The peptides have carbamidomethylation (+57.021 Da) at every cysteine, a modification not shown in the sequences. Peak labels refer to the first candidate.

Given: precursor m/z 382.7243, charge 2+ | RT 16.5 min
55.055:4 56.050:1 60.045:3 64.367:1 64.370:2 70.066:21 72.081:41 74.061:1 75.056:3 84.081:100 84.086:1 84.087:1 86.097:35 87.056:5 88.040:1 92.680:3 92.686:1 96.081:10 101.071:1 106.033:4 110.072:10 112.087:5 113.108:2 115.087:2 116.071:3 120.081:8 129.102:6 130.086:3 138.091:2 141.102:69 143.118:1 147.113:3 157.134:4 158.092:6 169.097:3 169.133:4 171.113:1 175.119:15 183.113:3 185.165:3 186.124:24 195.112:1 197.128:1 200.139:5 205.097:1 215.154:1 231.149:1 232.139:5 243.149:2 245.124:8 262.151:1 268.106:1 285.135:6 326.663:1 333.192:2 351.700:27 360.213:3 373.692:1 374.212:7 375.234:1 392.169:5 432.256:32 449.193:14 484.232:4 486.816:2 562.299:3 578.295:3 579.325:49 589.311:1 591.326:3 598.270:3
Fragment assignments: y1 +R at 175.119, y2 +S at 262.151, y3 +L at 375.234, y4 +G at 432.256, y5 +F at 579.325, b2 +GK at 186.124, b3 +F at 333.192, y1-17 at 158.092, y2-17 at 245.124, y5-17 at 562.299, b2-17 at 169.097, b5-18(2+) at 243.149, p-17(2+) at 374.212, Imm-S at 60.045, Imm-K-17 at 84.081, Imm-L/I at 86.097, Imm-R-17 at 112.087, Imm-F at 120.081
Top hit: GKFGLSR
ID confidence: 0.98
Modifications: none
Chemical formula: C34H57N11O9
Mass error: -0.0 ppm
Backbone bonds with an ion: 5 of 6
Precursor neutral mass: 763.434 Da
Peptide ends: one end was not made by the enzyme

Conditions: The proteins were cleaved with trypsin. Fragmentation technique: HCD.